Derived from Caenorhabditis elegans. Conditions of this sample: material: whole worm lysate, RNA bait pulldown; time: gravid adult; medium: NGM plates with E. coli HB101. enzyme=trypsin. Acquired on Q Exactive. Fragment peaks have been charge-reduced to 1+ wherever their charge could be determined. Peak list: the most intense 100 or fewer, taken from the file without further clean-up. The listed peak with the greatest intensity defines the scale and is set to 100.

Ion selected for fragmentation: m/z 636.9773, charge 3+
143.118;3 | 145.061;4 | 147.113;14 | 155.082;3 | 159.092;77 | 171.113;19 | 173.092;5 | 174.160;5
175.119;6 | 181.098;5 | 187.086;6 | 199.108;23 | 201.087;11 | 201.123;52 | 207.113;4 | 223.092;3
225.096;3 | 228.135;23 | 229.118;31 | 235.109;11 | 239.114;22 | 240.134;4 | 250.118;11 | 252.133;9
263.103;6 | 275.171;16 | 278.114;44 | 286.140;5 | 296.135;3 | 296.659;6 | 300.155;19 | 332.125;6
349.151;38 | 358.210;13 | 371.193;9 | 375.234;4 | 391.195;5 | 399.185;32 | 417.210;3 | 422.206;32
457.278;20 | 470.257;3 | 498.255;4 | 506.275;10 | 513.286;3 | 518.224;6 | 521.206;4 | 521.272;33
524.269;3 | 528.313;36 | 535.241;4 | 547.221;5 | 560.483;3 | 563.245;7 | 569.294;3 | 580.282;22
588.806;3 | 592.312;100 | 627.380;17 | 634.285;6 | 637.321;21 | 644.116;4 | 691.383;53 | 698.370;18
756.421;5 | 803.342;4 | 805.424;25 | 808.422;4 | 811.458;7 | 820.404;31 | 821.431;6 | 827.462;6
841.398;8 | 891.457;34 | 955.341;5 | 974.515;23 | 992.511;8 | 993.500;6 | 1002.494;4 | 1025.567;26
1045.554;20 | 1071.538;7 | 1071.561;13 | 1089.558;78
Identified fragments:
  147.113 y1 +K
  275.171 y3 +GA
  422.206 y4 +M[+15.9949]
  521.272 y5 +V
  592.312 y6 +A
  296.659 y6²⁺
  691.383 y7 +V
  891.457 y9 +AE
  992.511 y10 +T
  1089.558 y11 +P
  286.140 b3 +GDI
  563.245 b5 +NY
  634.285 b6 +A
  201.123 y2-NH3
  358.210 y4-CH4SO
  457.278 y5-CH4SO
  528.313 y6-CH4SO
  627.380 y7-CH4SO
  756.421 y8-CH4SO
  827.462 y9-CH4SO
  1025.567 y11-CH4SO
  1071.561 y11-H2O
  803.342 b7-NH3
  145.061 a2
  143.118 int(VA-CO)
  155.082 int(TA-H2O)
  171.113 int(VA)
  173.092 int(TA)
  181.098 int(PT-H2O)
  199.108 int(PT)
  201.087 int(AE)
  207.113 int(YA-CO)
  228.135 int(IN)
  229.118 int(DI)
  235.109 int(YA)
  250.118 int(NY-CO)
  278.114 int(NY)
  300.155 int(AEV)
  349.151 int(NYA)
  371.193 int(AEVA)
  391.195 int(INY)
  399.185 int(PTAE)
  498.255 int(PTAEV)
  569.294 int(PTAEVA)
  159.092 immonium W
Candidate: GDINYAWPTAEVAVM[+15.9949]GAK (99%)
Mods: oxidation on M15
Share of listed intensity explained: 74%
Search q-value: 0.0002
Protein: Propionyl-CoA carboxylase beta chain, mitochondrial (pccb-1, Q20676)
Residues: 445-462
Measured neutral mass: 1907.910 Da
Residues whose order the peaks leave open: G1-I3, N4-Y5, A10-E11, G16-A17